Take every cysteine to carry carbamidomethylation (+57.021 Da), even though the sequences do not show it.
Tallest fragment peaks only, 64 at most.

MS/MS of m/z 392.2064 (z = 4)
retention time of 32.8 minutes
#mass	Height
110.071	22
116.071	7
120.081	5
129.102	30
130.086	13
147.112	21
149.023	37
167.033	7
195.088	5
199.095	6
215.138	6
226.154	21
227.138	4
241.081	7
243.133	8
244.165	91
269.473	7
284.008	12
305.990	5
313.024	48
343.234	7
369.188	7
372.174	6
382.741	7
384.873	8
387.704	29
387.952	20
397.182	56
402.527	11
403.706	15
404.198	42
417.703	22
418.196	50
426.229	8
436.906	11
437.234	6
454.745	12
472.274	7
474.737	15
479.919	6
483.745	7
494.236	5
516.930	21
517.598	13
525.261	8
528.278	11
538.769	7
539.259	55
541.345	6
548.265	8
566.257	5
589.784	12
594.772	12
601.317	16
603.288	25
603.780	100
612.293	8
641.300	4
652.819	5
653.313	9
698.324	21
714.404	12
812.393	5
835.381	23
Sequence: QERPFGHLEEVPK [secure]
Modified residues: none; Molecular formula: C70H108N20O21; Monoisotopic mass: 1564.7998 Da; Mass error: -2.1 ppm; Share of listed intensity explained: 72%; Protein match: Zinc finger protein 462 (ZNF462, Q96JM2); Location: 1947-1959; Residues whose order the peaks leave open: none
Annotated peaks: 110.071 (imm H), 120.081 (imm F), 129.102 (y1-H2O), 130.086 (y1-NH3), 147.112 (y1), 195.088 (GH internal), 199.095 (b3-NH3(2+)), 215.138 (LE-CO internal), 226.154 (y2-H2O), 227.138 (y2-NH3), 241.081 (b2-NH3), 243.133 (LE internal), 244.165 (y2), 343.234 (y3), 372.174 (LEE internal), 384.873 (y10(3+)), 387.704 (precursor-H2O(4+)), 387.952 (precursor-NH3(4+)), 397.182 (b3-NH3), 417.703 (b7-H2O(2+)), 418.196 (b7-NH3(2+)), 426.229 (y7(2+)), 436.906 (y11(3+)), 454.745 (y8(2+)), 472.274 (y4), 474.737 (b8-NH3(2+)), 479.919 (y12(3+)), 494.236 (b4-NH3), 528.278 (y9(2+)), 538.769 (b9-H2O(2+)), 539.259 (b9-NH3(2+)), 601.317 (y5), 603.288 (b10-H2O(2+)), 603.780 (b10-NH3(2+)), 612.293 (b10(2+)), 641.300 (b5-NH3), 652.819 (b11-H2O(2+)), 653.313 (b11-NH3(2+)), 698.324 (b6-NH3), 714.404 (y6), 835.381 (b7-NH3)

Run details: Sampled organism(s): Homo sapiens. Digestion: trypsin. Fragmentation | HCD.